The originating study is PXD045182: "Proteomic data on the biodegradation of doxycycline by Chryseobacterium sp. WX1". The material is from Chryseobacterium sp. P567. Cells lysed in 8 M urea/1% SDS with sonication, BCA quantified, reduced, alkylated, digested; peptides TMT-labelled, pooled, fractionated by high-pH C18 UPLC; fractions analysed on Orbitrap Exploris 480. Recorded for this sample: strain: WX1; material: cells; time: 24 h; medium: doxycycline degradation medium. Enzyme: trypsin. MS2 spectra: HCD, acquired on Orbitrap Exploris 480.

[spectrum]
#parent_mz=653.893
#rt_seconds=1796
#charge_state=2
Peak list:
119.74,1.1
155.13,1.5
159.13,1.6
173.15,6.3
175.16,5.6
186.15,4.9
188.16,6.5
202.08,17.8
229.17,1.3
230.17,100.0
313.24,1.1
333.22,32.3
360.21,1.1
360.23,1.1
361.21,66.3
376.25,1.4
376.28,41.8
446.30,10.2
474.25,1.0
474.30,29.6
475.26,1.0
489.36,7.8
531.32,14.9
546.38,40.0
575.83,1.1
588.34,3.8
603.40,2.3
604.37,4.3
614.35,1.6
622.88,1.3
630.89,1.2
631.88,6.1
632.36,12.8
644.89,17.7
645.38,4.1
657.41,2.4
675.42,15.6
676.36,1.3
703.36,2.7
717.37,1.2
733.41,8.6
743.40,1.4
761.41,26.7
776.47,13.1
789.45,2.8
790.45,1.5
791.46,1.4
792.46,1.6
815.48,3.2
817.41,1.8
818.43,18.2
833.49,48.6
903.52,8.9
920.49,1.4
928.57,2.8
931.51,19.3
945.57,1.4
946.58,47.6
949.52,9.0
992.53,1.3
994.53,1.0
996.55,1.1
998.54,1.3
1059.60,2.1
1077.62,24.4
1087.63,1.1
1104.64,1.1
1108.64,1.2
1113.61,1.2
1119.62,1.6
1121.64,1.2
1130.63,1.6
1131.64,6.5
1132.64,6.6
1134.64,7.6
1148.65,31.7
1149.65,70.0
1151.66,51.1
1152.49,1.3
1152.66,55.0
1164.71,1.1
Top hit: (+229.16)-MLGTEGLK(+229.16)
Confidence: 0.99
Calculated mass: 1305.7732 Da; Intensity explained: 62%; Bonds covered: 7 of 7; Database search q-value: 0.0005; Residues the ladder does not order: none
Annotation:
230.17,tag ion
333.22,a1
361.21,b1
376.28,y1
446.30,a2
474.30,b2
489.36,y2
531.32,b3
546.38,y3
604.37,a4
614.35,b4-H2O
632.36,b4
644.89,parent-H2O(2+)
645.38,parent-NH3(2+)
657.41,y4-H2O
675.42,y4
733.41,a5
743.40,b5-H2O
761.41,b5
776.47,y5
815.48,y6-H2O
818.43,b6
833.49,y6
903.52,a7
928.57,y7-H2O
931.51,b7
946.58,y7